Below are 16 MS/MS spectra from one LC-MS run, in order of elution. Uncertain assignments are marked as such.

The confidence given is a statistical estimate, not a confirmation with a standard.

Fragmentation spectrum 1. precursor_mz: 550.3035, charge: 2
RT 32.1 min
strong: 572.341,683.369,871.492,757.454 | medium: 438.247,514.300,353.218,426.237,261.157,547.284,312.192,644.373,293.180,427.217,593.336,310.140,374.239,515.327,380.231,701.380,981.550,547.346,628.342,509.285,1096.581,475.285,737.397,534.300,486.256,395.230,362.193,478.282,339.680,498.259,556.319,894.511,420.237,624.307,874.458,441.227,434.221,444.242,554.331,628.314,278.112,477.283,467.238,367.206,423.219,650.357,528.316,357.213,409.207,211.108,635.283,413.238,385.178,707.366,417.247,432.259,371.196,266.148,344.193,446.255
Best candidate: EVGLEPTINK
Match probability: 99%
Labelled peaks:
m/z 572.34: y5
m/z 683.37: y6-H2O
m/z 871.49: y8
m/z 426.24: int(PTIN)
m/z 261.16: y2
m/z 312.19: int(PTI)
m/z 374.24: y3
m/z 701.38: y6
m/z 475.29: y4
m/z 554.33: y5-H2O
m/z 357.21: y3-NH3
m/z 211.11: b2-H2O
Likely co-fragmented peptide: FTILDAPGHK/2 at m/z 549.80, with y4 438.25, y5 509.29, y6 624.31, y7 737.40

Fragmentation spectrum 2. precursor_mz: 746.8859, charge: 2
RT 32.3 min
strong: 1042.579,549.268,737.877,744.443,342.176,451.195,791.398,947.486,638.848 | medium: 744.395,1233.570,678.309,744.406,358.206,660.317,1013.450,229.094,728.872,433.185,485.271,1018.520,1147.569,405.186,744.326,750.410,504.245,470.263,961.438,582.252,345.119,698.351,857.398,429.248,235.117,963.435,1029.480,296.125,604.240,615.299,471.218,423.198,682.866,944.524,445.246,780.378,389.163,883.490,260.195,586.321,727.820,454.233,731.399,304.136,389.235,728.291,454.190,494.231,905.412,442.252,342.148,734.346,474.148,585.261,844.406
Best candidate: ESPHPDQITVEIK
Match probability: 90%
Labelled peaks:
m/z 1042.58: y9
m/z 737.88: precursor-H2O++
m/z 451.20: b4
m/z 638.85: y11++
m/z 1233.57: b11
m/z 433.19: b4-H2O
m/z 296.13: b3-H2O
m/z 423.20: a4
m/z 260.20: y2
m/z 389.24: y3
m/z 494.23: b9-H2O++

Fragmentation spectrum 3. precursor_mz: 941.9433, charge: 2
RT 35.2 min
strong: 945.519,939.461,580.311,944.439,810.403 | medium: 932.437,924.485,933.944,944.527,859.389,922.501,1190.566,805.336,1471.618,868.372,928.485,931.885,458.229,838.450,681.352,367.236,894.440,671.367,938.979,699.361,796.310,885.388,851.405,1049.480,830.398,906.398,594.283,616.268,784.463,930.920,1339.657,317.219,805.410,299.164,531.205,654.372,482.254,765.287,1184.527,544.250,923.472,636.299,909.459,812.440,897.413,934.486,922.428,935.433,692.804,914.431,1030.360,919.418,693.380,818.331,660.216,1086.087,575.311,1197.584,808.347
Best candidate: GGIALSEALEHC[Carbamidomethyl]THMEK
Match probability: 90%
Labelled peaks:
m/z 805.34: y6
m/z 1471.62: y12
m/z 681.35: b8-H2O
m/z 671.37: a8
m/z 699.36: b8
m/z 1339.66: b13
m/z 1184.53: y9
m/z 544.25: y4
m/z 923.47: b10-H2O
m/z 812.44: b9
m/z 692.80: y11++

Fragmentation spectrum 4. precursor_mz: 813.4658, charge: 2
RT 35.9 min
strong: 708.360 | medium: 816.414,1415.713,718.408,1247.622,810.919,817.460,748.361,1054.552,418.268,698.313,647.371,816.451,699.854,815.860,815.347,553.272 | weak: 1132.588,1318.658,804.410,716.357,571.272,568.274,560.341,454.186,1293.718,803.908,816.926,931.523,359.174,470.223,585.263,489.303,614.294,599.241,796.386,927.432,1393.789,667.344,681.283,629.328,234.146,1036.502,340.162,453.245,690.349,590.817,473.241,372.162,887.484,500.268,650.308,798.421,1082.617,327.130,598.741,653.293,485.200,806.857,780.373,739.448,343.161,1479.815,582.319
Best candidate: VIAEGLRPDQTLVSK
Match probability: 90%
Labelled peaks:
m/z 647.37: b12++
m/z 1293.72: b12
m/z 234.15: y2
m/z 590.82: b11++
m/z 887.48: y8
m/z 739.45: b7
m/z 1479.82: b14

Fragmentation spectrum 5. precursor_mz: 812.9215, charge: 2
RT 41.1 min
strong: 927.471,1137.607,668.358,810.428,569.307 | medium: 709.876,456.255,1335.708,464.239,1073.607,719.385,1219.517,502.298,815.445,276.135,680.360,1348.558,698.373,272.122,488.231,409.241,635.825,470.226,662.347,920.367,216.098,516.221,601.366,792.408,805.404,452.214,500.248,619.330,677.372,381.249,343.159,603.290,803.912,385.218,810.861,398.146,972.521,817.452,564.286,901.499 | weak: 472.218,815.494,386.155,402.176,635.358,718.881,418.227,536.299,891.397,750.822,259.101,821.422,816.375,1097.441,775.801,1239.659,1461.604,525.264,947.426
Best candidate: STTPTPIPNLM[Oxidation]PPSR
Match probability: 90%
Labelled peaks:
m/z 927.47: y8
m/z 1137.61: y10
m/z 668.36: y12++
m/z 569.31: y10++
m/z 709.88: y13-H2O++
m/z 456.26: y4
m/z 1335.71: y12
m/z 464.24: y8++
m/z 1073.61: y10-CH4SO
m/z 680.36: b7-H2O
m/z 698.37: b7
m/z 272.12: b3-H2O
m/z 488.23: b5
m/z 409.24: int(PTPI)
m/z 470.23: b5-H2O
m/z 603.29: y5
m/z 803.91: precursor-H2O++
m/z 718.88: y13++

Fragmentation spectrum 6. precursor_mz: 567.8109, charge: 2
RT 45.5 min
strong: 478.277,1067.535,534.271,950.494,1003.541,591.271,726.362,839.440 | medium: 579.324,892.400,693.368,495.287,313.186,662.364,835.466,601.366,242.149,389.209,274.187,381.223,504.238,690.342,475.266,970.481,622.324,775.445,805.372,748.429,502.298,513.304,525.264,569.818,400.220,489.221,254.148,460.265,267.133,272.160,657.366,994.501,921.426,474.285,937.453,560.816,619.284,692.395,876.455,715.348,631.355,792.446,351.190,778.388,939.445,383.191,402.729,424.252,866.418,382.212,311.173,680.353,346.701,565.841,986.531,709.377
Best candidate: ALDSFVVVER
Match probability: 90%
Labelled peaks:
m/z 950.49: y8
m/z 835.47: y7
m/z 601.37: y5
m/z 748.43: y6
m/z 502.30: y4
m/z 272.16: a3
Likely co-fragmented peptide: QLLHFAVSDVSDDVR/3 at m/z 567.62, with b2 242.15, y2 274.19, y4 504.24, y5 591.27, y6 690.34, y7 805.37, y8 892.40

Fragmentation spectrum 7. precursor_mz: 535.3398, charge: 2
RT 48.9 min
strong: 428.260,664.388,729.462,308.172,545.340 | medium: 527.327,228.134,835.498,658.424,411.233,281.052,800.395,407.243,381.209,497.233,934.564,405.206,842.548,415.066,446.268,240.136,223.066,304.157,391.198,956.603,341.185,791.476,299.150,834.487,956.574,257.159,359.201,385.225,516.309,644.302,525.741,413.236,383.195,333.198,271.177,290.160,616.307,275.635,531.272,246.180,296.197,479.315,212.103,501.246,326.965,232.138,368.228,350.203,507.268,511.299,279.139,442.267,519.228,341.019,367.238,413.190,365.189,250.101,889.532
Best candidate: INLALVSAIR
Match probability: 99%
Labelled peaks:
m/z 428.26: y4-H2O
m/z 729.46: y7
m/z 545.34: y5
m/z 527.33: y5-H2O
m/z 228.13: b2
m/z 658.42: y6
m/z 842.55: y8
m/z 446.27: y4
m/z 271.18: y2-NH3

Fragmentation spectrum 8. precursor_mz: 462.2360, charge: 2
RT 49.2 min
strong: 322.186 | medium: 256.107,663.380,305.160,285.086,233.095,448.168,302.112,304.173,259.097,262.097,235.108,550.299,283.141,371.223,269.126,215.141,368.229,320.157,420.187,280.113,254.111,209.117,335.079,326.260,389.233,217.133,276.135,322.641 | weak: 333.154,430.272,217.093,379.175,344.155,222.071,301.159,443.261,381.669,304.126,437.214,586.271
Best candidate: MEILDFR
Match probability: 98%
Labelled peaks:
m/z 322.19: y2
m/z 663.38: y5
m/z 305.16: y2-NH3
m/z 233.10: a2
m/z 550.30: y4
m/z 420.19: y3-NH3
m/z 437.21: y3

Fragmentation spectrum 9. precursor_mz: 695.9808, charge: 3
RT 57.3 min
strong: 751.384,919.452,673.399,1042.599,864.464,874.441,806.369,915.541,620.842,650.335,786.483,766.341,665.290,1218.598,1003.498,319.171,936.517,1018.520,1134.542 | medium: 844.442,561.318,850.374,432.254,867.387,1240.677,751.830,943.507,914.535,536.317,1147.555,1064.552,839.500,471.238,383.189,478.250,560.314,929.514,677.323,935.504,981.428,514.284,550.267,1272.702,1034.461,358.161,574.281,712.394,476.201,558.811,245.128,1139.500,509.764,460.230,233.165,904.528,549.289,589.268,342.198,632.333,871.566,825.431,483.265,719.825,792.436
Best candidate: IDLEEAFESANTTDEM[Oxidation]VR
Match probability: 90%
Labelled peaks:
m/z 766.34: y6
m/z 665.29: y5
m/z 850.37: y7-NH3
m/z 867.39: y7
m/z 471.24: b4
m/z 981.43: y8
m/z 550.27: y4
m/z 1034.46: b9
m/z 1139.50: y10
m/z 342.20: b3

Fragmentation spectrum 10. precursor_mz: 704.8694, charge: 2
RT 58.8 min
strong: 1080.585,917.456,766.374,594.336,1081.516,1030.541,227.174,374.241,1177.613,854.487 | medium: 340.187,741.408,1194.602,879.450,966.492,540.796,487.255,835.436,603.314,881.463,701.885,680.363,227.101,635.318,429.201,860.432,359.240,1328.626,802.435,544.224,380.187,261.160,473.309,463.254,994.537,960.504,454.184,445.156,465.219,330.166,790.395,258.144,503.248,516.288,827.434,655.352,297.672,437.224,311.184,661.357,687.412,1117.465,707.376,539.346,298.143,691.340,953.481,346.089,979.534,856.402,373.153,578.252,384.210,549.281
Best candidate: LTLDSLYEDAIR
Match probability: 99%
Labelled peaks:
m/z 917.46: b8-H2O
m/z 766.37: y6
m/z 1081.52: y9
m/z 1194.60: y10
m/z 879.45: y7
m/z 966.49: y8
m/z 603.31: y5
m/z 429.20: int(EDAI)
m/z 359.24: y3
m/z 330.17: int(TLD)

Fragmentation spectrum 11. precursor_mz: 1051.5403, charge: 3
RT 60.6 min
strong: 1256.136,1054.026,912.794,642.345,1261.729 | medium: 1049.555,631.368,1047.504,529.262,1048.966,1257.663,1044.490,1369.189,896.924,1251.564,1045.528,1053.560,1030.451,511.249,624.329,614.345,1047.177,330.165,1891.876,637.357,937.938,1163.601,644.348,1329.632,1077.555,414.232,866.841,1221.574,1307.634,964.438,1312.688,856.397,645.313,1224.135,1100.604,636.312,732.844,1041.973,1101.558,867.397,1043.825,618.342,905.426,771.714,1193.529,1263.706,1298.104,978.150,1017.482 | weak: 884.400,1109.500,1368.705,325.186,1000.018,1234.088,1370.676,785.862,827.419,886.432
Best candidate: IAASADIPM[Oxidation]LVC[Carbamidomethyl]GDFNTVPASAPHTLLAVGK
Match probability: 60%
Also possible: another sequence or form (40%)
Labelled peaks:
m/z 1256.14: y24++
m/z 642.35: b7
m/z 1261.73: y13
m/z 631.37: y13++
m/z 529.26: b6
m/z 1045.53: precursor-H2O+++
m/z 511.25: b6-H2O
m/z 624.33: b7-H2O
m/z 1891.88: b18
m/z 1077.56: y21++
m/z 414.23: b5
m/z 1312.69: y25++
m/z 1224.14: y24-CH4SO++
m/z 325.19: b4-H2O
m/z 886.43: b9

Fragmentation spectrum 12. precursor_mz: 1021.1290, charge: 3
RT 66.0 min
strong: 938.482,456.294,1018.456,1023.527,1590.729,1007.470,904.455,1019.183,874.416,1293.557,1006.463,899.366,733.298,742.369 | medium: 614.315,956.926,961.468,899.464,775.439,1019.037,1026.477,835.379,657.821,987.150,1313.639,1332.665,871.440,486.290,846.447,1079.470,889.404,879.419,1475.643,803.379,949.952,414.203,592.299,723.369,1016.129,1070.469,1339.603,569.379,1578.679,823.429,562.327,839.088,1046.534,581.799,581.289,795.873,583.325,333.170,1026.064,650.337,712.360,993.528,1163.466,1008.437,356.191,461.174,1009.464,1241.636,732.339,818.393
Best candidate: LGSESSGDDTVDPLSHSNMEVLEDWVSR
Match probability: 30%
Also possible: IGSESSGDDTVDPLSHSNMEVLEDWVSR (30%); another sequence or form (40%)
Labelled peaks (first sequence):
m/z 1007.47: y17++
m/z 904.46: y7
m/z 733.30: b8
m/z 1079.47: b21++
m/z 949.95: y16++
m/z 1070.47: b21-H2O++
m/z 1163.47: b12

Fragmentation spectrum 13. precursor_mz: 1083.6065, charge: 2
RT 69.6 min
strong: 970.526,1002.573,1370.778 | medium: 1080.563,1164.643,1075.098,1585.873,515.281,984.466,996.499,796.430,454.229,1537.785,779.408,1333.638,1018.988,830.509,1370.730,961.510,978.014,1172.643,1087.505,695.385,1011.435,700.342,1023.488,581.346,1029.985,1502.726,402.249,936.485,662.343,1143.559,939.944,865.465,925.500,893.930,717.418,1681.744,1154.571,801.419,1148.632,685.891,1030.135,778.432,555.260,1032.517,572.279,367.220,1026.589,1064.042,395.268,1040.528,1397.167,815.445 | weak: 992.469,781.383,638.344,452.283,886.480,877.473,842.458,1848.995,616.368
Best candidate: LLPAWNTPTGIPYNIINLR
Match probability: 90%
Labelled peaks:
m/z 970.53: y17++
m/z 1002.57: y8
m/z 1370.78: y12
m/z 1164.64: b11
m/z 1075.10: precursor-NH3++
m/z 1585.87: y14
m/z 796.43: b7
m/z 779.41: b7-NH3
m/z 961.51: y17-H2O++
m/z 695.39: b6
m/z 581.35: b5
m/z 402.25: y3
m/z 685.89: y12++
m/z 778.43: b7-H2O
m/z 395.27: b4
m/z 886.48: y15++
m/z 877.47: y15-H2O++

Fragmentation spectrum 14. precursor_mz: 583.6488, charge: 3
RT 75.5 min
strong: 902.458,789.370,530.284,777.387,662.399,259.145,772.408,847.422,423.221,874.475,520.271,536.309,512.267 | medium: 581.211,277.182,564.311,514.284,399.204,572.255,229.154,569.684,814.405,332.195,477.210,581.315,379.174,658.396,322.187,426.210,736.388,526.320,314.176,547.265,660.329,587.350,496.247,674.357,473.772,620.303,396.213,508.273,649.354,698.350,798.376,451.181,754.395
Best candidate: TLDSLLELQEALFEK
Match probability: 90%
Labelled peaks:
m/z 530.28: b5
m/z 772.41: b7
m/z 847.42: y7-NH3
m/z 423.22: y3
m/z 536.31: y4
m/z 512.27: b5-H2O
m/z 736.39: y6
m/z 754.40: b7-H2O

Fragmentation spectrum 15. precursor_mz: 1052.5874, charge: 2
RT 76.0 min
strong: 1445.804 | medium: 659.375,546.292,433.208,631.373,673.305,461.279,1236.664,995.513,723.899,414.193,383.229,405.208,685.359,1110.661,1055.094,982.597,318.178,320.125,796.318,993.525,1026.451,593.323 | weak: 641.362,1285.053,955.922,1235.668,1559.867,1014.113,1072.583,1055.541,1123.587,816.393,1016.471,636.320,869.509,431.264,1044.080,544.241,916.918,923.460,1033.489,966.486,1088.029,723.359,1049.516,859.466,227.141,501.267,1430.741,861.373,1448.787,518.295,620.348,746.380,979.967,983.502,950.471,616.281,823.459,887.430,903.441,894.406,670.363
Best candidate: LDGFIIPILQGSYQVAELK
Match probability: 90%
Labelled peaks:
m/z 1445.80: y13
m/z 659.38: b6
m/z 546.29: b5
m/z 433.21: b4
m/z 1236.66: y11 isotope
m/z 1110.66: b10
m/z 982.60: b9
m/z 320.13: int(DGF)
m/z 641.36: b6-H2O
m/z 1235.67: y11
m/z 869.51: b8
m/z 431.26: int(GFII)
m/z 1044.08: precursor-NH3++
m/z 518.30: a5

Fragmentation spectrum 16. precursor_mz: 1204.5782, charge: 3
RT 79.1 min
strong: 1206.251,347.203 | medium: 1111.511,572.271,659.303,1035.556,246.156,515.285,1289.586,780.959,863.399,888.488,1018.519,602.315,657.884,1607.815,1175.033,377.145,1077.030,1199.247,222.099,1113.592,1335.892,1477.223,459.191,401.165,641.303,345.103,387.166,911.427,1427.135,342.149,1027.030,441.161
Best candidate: GATNDISGMEQILETMKDEGVELDFQTQALTAR
Match probability: 90%
Labelled peaks:
m/z 347.20: y3
m/z 572.27: b6
m/z 659.30: b7
m/z 1035.56: y9
m/z 246.16: y2
m/z 888.49: y8
m/z 1175.03: b22++
m/z 1077.03: y19++
m/z 1477.22: y26++
m/z 401.17: int(DEGV)

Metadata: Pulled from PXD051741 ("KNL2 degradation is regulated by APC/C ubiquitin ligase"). Species of origin: Arabidopsis thaliana. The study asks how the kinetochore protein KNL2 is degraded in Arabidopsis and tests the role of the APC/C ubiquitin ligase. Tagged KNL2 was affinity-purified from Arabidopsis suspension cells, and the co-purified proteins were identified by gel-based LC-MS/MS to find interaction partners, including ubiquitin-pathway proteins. Sample conditions: extract: IgG bead affinity purification, in-gel tryptic digest. The peptides result from digestion with trypsin. Note that the instrument was maXis.